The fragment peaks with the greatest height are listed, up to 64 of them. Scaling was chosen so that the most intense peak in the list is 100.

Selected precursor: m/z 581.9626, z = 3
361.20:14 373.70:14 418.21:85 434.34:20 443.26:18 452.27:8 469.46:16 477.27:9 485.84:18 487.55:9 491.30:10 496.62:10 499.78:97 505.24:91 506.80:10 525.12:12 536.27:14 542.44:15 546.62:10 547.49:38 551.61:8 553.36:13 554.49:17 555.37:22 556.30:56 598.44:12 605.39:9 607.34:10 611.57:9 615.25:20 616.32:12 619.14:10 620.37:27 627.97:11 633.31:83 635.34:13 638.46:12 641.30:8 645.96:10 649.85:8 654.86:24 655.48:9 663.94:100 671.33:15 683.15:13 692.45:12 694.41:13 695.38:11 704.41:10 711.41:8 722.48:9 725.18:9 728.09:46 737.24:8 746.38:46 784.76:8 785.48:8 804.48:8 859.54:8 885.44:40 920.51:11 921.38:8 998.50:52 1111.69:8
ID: NHGQVVSYLLQSGADR (prob. 99%)
Modifications: none | Elemental formula: C74H118N24O25 | Calculated mass: 1742.8700 Da | Share of listed intensity explained: 70% | Backbone bonds with an ion: 10 of 15 | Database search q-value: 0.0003 | Neutral mass: 1742.866 Da | Order not fixed by the main ion series: N1-V5, S7-Y8
Annotation:
361.20,y3
373.70,y7++
418.21,y4
434.34,b8-H2O++
443.26,b8++
499.78,b9++
505.24,y5
536.27,b5
547.49,b10-H2O++
555.37,y10++
556.30,b10++
607.34,a6
615.25,y6-H2O
620.37,b11++
633.31,y6
635.34,b6
663.94,b12++
692.45,b13++
694.41,a7
728.09,b14++
746.38,y7
785.48,b15++
859.54,y8
885.44,b8
998.50,b9
1111.69,b10

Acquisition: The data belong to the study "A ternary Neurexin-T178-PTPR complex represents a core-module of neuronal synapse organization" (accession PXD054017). Species in the dataset: Mus musculus and Rattus norvegicus. Recorded for this sample: material: brain membrane fraction; treatment: affinity purification with anti-TAFA2; method: Orbitrap Elite, CID top10. The enzyme used for digestion was trypsin. For these spectra the fragmentation method was CID. Fragment tolerance: 0.5 m/z.